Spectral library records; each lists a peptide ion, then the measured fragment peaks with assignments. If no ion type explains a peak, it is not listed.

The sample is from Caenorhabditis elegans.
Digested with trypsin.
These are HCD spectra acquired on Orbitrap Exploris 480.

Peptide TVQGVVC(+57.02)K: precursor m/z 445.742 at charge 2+
<pre>
(129.101 28) "y1-18"
(130.086 5) "y1-17"
(133.042 3) "imm C(cam)"
(147.112 14) "y1"
(173.127 100) "a2"
(183.112 2) "b2-18"
(186.086 3) "int QG"
(201.123 18) "b2"
(228.133 3) "int VQ"
(260.106 3) "int VC(+57.02)"
(285.156 6) "int VQG"
(289.132 3) "y2-18"
(290.112 2) "y2-17"
(301.186 10) "a3"
(307.142 25) "y2"
(329.180 2) "b3"
(384.226 3) "int VQGV"
(406.208 14) "y3"
(436.734 3) "precursor-18^2"
(505.278 4) "y4"
(562.298 17) "y5"
(673.332 26) "y6-17"
(690.357 25) "y6"
</pre>
ID confidence: 99%

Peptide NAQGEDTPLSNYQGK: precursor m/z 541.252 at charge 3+
<pre>
(129.102 34) "y1-18"
(136.075 30) "imm Y"
(147.112 26) "y1"
(158.091 29) "a2"
(186.086 32) "b2"
(204.134 31) "y2"
(314.140 29) "b3"
(495.253 42) "y4"
(696.327 100) "y6"
(716.283 30) "b7"
(809.412 27) "y7"
(906.462 34) "y8"
</pre>
ID confidence: 99%

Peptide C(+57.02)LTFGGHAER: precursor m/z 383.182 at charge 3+
<pre>
(120.080 51) "imm F"
(133.042 38) "a1"
(175.118 58) "y1"
(246.126 95) "a2"
(256.630 21) "y4^2"
(285.142 17) "y5^2"
(313.653 42) "y6^2"
(375.202 26) "y3"
(387.186 46) "y7^2"
(437.707 13) "y8^2"
(569.275 18) "y5"
(626.297 100) "y6"
(773.369 18) "y7"
</pre>
ID confidence: 99%

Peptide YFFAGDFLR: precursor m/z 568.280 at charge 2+
<pre>
(120.080 57) "imm F"
(136.075 85) "imm Y"
(175.118 10) "y1"
(283.143 86) "a2"
(311.137 32) "b2"
(435.270 16) "y3"
(607.316 27) "y5"
(678.354 53) "y6"
(825.421 100) "y7"
(972.493 17) "y8"
</pre>
ID confidence: 99%